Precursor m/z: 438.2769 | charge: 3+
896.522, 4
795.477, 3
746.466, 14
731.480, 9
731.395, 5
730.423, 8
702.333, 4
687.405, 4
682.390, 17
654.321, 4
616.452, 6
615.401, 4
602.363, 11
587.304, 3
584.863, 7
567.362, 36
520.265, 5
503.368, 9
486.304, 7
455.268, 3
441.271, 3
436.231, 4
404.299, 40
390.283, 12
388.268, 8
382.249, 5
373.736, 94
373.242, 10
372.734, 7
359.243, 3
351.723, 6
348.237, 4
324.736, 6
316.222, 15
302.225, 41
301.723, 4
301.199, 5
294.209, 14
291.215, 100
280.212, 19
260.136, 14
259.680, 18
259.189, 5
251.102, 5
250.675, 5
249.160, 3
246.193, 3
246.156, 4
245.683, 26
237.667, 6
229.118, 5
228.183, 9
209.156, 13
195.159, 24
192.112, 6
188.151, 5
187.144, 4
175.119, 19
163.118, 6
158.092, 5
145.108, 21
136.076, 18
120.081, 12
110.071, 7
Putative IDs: {"[iTRAQ4plex]-K[iTRAQ4plex]TLDYLK[iTRAQ4plex]": "85%", "[iTRAQ4plex]-K[iTRAQ4plex]TLDYIK[iTRAQ4plex]": "10%"}
The sequence fits with Ile and with Leu.
Mods: an iTRAQ 4-plex tag on the N-terminus, an iTRAQ 4-plex tag on K1 and an iTRAQ 4-plex tag on K7
Elemental formula: C53[13C]9H105N12[15N]3O15
Calculated monoisotopic mass: 1311.8128 Da
Mass error: -3.0 ppm
Cleavages seen: 6 of 6
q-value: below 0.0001
Neutral mass: 1311.809 Da
Stretches of unproven order: none
Marked peaks (top candidate):
896.522, 4 (y6)
795.477, 3 (y5)
746.466, 14 (b4)
731.480, 9 (none)
731.395, 5 (none)
730.423, 8 (none)
702.333, 4 (none)
687.405, 4 (none)
682.390, 17 (y4)
654.321, 4 (none)
616.452, 6 (none)
615.401, 4 (none)
602.363, 11 (none)
587.304, 3 (none)
584.863, 7 (none)
567.362, 36 (y3)
520.265, 5 (none)
503.368, 9 (none)
486.304, 7 (none)
455.268, 3 (b5^2)
441.271, 3 (none)
436.231, 4 (none)
404.299, 40 (y2)
390.283, 12 (none)
388.268, 8 (none)
382.249, 5 (none)
373.736, 94 (b4^2)
373.242, 10 (none)
372.734, 7 (none)
359.243, 3 (none)
351.723, 6 (none)
348.237, 4 (none)
324.736, 6 (none)
316.222, 15 (b3^2)
302.225, 41 (none)
301.723, 4 (none)
301.199, 5 (none)
294.209, 14 (none)
291.215, 100 (y1)
280.212, 19 (none)
260.136, 14 (none)
259.680, 18 (b2^2)
259.189, 5 (none)
251.102, 5 (none)
250.675, 5 (b2-18^2)
249.160, 3 (none)
246.193, 3 (none)
246.156, 4 (none)
245.683, 26 (none)
237.667, 6 (none)
229.118, 5 (internal-LD)
228.183, 9 (none)
209.156, 13 (b1^2)
195.159, 24 (none)
192.112, 6 (none)
188.151, 5 (none)
187.144, 4 (none)
175.119, 19 (none)
163.118, 6 (none)
158.092, 5 (none)
145.108, 21 (intact tag)
136.076, 18 (imm(Y))
120.081, 12 (none)
110.071, 7 (none)

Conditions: The sample was prepared from Mus musculus. Sample conditions: material: sperm; itraq mix: Cmtm4 knockout and wild type. Protease: trypsin. MS used: Q Exactive.